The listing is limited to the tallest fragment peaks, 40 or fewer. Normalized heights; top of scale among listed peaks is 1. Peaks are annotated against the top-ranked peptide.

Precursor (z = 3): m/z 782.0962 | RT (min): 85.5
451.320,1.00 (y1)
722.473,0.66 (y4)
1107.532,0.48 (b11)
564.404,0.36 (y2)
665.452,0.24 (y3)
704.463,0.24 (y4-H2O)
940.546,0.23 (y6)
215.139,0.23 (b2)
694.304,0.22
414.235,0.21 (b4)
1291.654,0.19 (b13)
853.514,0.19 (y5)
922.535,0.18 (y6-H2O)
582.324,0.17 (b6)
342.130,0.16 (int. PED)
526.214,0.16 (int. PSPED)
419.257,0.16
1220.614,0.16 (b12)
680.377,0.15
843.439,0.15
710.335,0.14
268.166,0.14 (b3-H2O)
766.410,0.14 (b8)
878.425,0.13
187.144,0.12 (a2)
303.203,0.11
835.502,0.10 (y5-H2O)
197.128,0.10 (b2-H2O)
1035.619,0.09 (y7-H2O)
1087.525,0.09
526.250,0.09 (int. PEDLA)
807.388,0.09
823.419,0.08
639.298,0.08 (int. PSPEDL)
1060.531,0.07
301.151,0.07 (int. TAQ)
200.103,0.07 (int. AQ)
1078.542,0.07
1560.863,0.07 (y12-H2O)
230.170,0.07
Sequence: LTAQPAPSPEDLALSMGTIK[TMTpro] (confidence 0.99)
Modified residues: a TMTpro tag on K20; Elemental formula: C97[13C]7H175N23[15N]2O33S; Error: -0.5 ppm; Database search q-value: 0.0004; Neutral mass: 2343.267 Da; Stretches of unproven order: L1-T2, A3-Q4, P5-A6, P7-S8, P9-D11

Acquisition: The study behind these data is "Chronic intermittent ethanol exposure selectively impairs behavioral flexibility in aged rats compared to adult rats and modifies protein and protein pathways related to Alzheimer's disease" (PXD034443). This sample is of Rattus norvegicus origin. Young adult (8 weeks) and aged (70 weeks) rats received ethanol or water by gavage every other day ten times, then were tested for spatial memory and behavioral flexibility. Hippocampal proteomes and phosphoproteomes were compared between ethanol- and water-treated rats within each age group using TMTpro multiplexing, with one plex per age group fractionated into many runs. Sample details: material: hippocampus; time: young adult (8 weeks old at start); tmt mix: ethanol gavage and water gavage rats; fraction: 23. Digestion enzyme: trypsin. The data come from Q Exactive HF.